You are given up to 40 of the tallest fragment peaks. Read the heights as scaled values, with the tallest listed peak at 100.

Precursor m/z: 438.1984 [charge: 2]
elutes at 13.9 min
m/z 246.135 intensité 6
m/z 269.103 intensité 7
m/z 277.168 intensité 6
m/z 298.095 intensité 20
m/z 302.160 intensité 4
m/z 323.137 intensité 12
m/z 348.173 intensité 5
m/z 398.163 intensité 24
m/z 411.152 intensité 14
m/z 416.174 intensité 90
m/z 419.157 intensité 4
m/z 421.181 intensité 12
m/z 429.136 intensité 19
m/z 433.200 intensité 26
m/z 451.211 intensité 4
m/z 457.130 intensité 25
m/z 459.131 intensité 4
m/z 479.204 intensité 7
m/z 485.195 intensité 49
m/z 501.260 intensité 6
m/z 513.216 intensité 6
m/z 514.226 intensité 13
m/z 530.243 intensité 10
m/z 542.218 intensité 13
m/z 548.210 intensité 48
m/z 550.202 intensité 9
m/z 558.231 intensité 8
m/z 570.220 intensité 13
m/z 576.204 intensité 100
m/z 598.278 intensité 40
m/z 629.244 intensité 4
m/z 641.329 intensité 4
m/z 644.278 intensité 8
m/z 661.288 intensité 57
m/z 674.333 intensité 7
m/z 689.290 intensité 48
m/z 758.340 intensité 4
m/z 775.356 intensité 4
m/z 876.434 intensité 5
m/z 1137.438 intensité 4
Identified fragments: 416.174 is b3, 576.204 is b4, 689.290 is b5, 398.163 is b3-H2O, 548.210 is a4, 429.136 is int. MHC[+57.0215], 542.218 is int. MHC[+57.0215]L
Possible identities:
1) FMHC[+57.0215]LPA (prob. 0.80)

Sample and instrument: Peptides were produced with trypsin as the protease. Acquisition instrument: timsTOF Pro.